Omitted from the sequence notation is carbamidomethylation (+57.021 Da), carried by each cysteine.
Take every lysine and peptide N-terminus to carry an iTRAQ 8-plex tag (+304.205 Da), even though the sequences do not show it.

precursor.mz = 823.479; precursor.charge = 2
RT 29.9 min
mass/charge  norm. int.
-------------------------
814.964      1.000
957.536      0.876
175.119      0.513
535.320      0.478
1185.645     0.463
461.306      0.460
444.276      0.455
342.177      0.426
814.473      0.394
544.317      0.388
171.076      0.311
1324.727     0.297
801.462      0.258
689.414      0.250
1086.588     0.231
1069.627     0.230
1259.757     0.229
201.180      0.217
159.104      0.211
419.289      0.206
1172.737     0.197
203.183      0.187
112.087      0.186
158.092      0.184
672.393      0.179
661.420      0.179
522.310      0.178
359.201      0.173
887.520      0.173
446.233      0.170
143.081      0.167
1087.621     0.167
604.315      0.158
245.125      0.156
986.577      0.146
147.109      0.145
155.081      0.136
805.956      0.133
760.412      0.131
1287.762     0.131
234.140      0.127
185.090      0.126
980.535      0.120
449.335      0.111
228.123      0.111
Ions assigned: 175.12 y1 +R | 359.20 y3 +PS | 446.23 y4 +S | 957.54 y9 | 1086.59 y10 +E | 1185.65 y11 +V | 461.31 b1 +R | 689.41 b3 +VE | 887.52 b5 +PT | 986.58 b6 +V | 1087.62 b7 +T | 544.32 b7++ | 1287.76 b9 +IS | 158.09 y1-NH3 | 245.13 y2-NH3 | 342.18 y3-NH3 | 672.39 b3-NH3 | 1069.63 b7-H2O | 535.32 b7-H2O++ | 661.42 a3 | 1259.76 a9 | 814.47 precursor-H2O++ | 814.96 precursor-NH3++ | 185.09 internal SP | 112.09 Imm-R-NH3
Peptide: RVEPTVTISPSR
Certainty: secure
Competing matches: none found
Modifications: only the fixed ones
Matched intensity: 67%
Cleavages seen: 9 of 11
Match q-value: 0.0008
Observed mass: 1644.943 Da
Order not shown by the fragments: P4-T5, P10-S11

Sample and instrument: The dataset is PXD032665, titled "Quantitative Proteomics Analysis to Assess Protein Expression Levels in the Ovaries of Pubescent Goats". The sample material stems from Capra hircus. The sample: strain: Anhui white goat; material: ovary; itraq mix: prepubertal and pubertal ovaries. Digestion of the proteins employed trypsin. Analysis was carried out on Q Exactive HF.